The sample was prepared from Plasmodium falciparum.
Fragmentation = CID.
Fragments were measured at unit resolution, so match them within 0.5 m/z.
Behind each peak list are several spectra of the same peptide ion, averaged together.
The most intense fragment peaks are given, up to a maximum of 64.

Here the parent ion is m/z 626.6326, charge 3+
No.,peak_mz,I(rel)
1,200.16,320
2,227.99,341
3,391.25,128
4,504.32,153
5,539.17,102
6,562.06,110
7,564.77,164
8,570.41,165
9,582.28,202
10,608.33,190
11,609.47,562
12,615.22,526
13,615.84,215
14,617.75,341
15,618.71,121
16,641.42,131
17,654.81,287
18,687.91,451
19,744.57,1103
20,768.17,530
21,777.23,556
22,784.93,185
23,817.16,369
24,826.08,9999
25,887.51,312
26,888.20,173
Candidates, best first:
- NIYLLSS[Phospho]HDNALFYK (0.55)
- NIYLLS[Phospho]SHDNALFYK (0.45)
Too few site-determining ions to place the modification firmly.
Protein match: Niemann-Pick type C1-related protein (NCR1, Q8I266)
Peak labels (first sequence):
| m/z | ion |
|---|---|
| 826.08 | y13²⁺ |
| 744.57 | y12²⁺ |
| 777.23 | y13-H3PO4²⁺ |
| 687.91 | y11²⁺ |
| 200.16 | a2 |
| 654.81 | b11²⁺ |
| 582.28 | y10-H3PO4²⁺ |
| 504.32 | b4 |
| 641.42 | y5 |
| 391.25 | b3 |